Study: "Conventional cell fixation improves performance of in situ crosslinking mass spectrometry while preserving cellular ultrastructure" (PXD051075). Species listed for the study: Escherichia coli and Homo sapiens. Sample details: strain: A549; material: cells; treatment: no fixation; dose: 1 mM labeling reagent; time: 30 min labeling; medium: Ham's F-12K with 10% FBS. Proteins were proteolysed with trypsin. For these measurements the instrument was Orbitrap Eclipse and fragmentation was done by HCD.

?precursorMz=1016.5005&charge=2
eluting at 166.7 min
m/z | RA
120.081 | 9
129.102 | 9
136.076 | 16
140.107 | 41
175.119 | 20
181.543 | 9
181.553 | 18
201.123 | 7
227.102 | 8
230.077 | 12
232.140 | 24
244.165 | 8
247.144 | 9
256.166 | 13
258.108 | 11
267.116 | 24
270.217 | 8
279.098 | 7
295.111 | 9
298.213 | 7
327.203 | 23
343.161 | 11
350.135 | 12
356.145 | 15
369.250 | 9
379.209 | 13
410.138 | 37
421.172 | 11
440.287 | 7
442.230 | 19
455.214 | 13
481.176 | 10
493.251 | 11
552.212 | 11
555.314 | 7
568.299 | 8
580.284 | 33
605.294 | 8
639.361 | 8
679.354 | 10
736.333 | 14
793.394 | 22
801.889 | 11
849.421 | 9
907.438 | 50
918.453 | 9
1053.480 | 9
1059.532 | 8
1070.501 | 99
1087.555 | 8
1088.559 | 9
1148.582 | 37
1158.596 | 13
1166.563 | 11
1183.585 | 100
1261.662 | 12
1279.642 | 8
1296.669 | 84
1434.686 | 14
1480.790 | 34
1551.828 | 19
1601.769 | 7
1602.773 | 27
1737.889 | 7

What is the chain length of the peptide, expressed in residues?
Number of residues: 17.

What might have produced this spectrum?
MYDAAK[+56.0262]LLYNNVSNFGR
Match confidence: 90%

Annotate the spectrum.
175.119	y1
232.140	y2
379.209	y3
493.251	y4
580.284	y5
679.354	y6
793.394	y7
907.438	y8
1070.501	y9
1183.585	y10
1296.669	y11
1480.790	y12
1551.828	y13
1737.889	y15
295.111	b2
410.138	b3
481.176	b4
552.212	b5
736.333	b6
849.421	b7
1053.480	y9-17
1166.563	y10-17
1279.642	y11-17
267.116	a2
256.166	AK[+56.0262] internal
258.108	DAA internal
270.217	K[+56.0262]L-28 internal
279.098	YD internal
298.213	K[+56.0262]L internal
327.203	AAK[+56.0262] internal
350.135	YDA internal
369.250	AK[+56.0262]L internal
421.172	YDAA internal
440.287	AAK[+56.0262]L internal
442.230	DAAK[+56.0262] internal
120.081	immonium F
136.076	immonium Y

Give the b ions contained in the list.
b2, b3, b4, b5, b6 and b7.